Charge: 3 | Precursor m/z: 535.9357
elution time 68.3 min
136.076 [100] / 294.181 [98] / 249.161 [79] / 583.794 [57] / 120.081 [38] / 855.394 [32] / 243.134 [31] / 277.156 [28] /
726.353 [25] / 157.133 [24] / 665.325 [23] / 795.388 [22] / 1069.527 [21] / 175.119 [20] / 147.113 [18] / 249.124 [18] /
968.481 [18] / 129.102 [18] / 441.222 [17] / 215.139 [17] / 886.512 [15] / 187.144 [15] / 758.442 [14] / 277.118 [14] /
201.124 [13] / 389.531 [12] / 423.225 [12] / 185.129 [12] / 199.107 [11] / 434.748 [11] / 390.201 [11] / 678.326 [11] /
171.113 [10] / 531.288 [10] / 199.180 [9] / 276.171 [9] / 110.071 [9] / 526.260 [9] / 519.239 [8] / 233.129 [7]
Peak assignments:
- y1, 175.119
- y3, 441.222
- y6, 726.353
- y7, 855.394
- y8, 968.481
- y9, 1069.527
- y10++, 583.794
- y10+++, 389.531
- y11++, 665.325
- b2, 277.156
- y9-H2O++, 526.260
- a2, 249.161
- internal GL, 171.113
- internal TI-CO, 187.144
- internal PT, 199.107
- internal TI, 215.139
- internal IE, 243.134
- immonium H, 110.071
- immonium Y, 136.076
What it could be:
- YIYPTIEGLDHER, probability 0.99
Modifications: none | Molecular formula: C73H108N18O23 | Calculated monoisotopic mass: 1604.7835 Da | Precursor error: +1.1 ppm | Explained intensity: 58% | Backbone bonds with an ion: 8 of 12 | Neutral mass: 1604.785 Da | Residues the ladder does not order: Y1-I2, G8-D10, H11-E12

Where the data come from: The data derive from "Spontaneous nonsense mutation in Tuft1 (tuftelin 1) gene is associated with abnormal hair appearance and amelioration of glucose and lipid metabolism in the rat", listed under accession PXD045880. Organism(s): Rattus norvegicus. Sample conditions: strain: BXH6 recombinant inbred; material: liver; genotype: wild type. Digestion: trypsin. Acquisition: HCD on Orbitrap Exploris 480.